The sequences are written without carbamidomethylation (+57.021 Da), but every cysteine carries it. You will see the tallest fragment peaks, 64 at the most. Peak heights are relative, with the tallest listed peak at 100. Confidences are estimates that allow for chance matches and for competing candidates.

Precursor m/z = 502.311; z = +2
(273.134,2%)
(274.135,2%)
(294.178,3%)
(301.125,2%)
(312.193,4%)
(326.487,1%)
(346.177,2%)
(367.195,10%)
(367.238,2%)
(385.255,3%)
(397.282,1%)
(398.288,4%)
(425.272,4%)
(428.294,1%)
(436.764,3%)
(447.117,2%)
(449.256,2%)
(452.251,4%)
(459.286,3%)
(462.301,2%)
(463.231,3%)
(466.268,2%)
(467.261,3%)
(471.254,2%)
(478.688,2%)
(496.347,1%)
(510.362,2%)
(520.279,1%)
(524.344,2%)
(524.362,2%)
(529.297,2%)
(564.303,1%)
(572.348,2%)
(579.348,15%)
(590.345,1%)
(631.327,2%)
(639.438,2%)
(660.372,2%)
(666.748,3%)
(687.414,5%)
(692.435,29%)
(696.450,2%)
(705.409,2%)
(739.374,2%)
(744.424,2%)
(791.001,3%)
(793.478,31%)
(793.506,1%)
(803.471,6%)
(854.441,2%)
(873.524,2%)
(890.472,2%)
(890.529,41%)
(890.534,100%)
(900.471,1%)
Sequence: IPTLLVYGK (confidence 99%)
Mods: none
Elemental formula: C49H82N10O12
Backbone bonds with an ion: 6 of 8
Protein match: DNA-directed RNA polymerase subunit beta' (rpoC, A5FIJ4)
Order not shown by the fragments: Y7-K9
Annotation:
294.18 → b3-H2O
312.19 → b3
367.20 → y3
397.28 → a4
425.27 → b4
436.76 → y8-H2O^2
466.27 → y4
524.34 → int PTLLV
579.35 → y5
692.44 → y6
793.48 → y7
873.52 → y8-NH3
890.53 → y8

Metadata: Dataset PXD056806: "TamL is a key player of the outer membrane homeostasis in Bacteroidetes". The material is from Flavobacterium johnsoniae. Experimental condition: medium: CYE medium. The digesting enzyme was trypsin. Instrument | timsTOF Pro.